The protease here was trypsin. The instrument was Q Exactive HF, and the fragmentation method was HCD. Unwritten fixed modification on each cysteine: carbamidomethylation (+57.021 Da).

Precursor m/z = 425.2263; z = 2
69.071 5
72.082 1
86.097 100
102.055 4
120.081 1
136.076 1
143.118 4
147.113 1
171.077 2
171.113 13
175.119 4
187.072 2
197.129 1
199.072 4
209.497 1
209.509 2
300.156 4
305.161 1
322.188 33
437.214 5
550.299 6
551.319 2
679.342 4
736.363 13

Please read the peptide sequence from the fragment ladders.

Precursor neutral mass is 848.438 Da (m/z 425.2263, charge state 2+).

The y ladder begins at 19.018 (water plus a proton) and is read from the C-terminus:
y1 175.119: +156.101 = R
y2 322.188: +147.069 = F
y3 437.214: +115.026 = D
y4 550.299: +113.085 = L/I
y5 679.342: +129.043 = E
y6 736.363: +57.021 = G
Difference between MH+ and the last y ion: 113.08 = L/I

For the b series, read from the N-terminus and start from a proton (1.007):
b2 171.113: +170.106 = possibly A + V, or G + L/I
b3 300.156: +129.043 = E

It matches IGELDFR, which is 848.439 Da by calculation. The ladders do not distinguish L from I.

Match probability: 99%
Matched peaks:
- y1, 175.119
- y2, 322.188
- y3, 437.214
- y4, 550.299
- y5, 679.342
- y6, 736.363
- b2, 171.113
- b3, 300.156
- y2-NH3, 305.161
- a2, 143.118
- int. GE, 187.072
- immonium L/I, 86.097
- immonium E, 102.055
- immonium F, 120.081